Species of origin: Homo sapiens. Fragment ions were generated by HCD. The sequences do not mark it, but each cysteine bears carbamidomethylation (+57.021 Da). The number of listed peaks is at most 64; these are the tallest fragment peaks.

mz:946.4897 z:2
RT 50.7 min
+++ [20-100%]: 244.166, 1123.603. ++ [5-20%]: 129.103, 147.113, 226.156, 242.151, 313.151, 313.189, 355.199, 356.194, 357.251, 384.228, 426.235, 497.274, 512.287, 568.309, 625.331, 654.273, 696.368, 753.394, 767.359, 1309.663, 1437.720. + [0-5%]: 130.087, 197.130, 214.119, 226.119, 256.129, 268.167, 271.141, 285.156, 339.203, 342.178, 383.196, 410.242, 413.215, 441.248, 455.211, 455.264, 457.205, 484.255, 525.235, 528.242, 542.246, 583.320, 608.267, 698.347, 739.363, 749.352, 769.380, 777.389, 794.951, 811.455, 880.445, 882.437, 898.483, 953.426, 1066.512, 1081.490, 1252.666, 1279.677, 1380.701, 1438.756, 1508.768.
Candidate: AAVAAAGAGEPQSPDELLPK, near certain
Molecular formula: C82H134N22O29
Calculated mass: 1890.9687 Da
Intensity explained: 60%
Bonds covered: 13 of 19
Stretches of unproven order: A1-V3, P11-Q12, P14-L17
Ion assignments: 129.103 (y1-H2O), 130.087 (y1-NH3), 147.113 (y1), 214.119 (int. AAA), 226.119 (int. PQ), 226.156 (y2-H2O), 242.151 (b3), 244.166 (y2), 271.141 (int. AAAG), 313.151 (int. PQS), 313.189 (b4), 357.251 (y3), 384.228 (b5), 455.211 (int. PDEL), 455.264 (b6), 512.287 (b7), 525.235 (int. PQSPD), 583.320 (b8), 654.273 (int. PQSPDE), 769.380 (b10), 811.455 (y7), 898.483 (y8), 1123.603 (y10), 1252.666 (y11), 1309.663 (y12), 1380.701 (y13), 1437.720 (y14), 1508.768 (y15)